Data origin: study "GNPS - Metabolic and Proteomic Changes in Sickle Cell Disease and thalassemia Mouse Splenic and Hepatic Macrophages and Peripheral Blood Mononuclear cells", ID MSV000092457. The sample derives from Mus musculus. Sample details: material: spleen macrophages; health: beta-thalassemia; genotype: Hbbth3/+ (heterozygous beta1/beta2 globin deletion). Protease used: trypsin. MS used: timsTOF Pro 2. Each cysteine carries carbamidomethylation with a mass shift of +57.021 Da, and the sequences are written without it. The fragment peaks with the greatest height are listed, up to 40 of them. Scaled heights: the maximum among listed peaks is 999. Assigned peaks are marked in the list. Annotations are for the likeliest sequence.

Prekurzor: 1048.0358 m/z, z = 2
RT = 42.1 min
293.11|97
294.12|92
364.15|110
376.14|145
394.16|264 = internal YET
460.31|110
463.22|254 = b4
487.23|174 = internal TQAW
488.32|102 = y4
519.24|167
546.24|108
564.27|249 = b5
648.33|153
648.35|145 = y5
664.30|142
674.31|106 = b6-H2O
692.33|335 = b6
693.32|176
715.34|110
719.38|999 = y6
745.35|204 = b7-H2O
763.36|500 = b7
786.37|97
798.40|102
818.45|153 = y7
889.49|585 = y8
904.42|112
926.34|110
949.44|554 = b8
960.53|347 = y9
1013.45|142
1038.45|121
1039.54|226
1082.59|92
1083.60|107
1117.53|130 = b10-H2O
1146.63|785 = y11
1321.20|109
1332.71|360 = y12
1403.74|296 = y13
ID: AVYETQAWVSAAVACTVLR
Probability: 0.99
Mods: only the fixed ones
Calculated mass: 2094.0568 Da
Precursor mass error: +0.1 ppm
Bonds covered: 11 of 18
Source protein: Protein 4.2 (Epb42, P49222)
Protein's organism: Mus musculus
Stretches of unproven order: A1-E4, V9-S10, T16-R19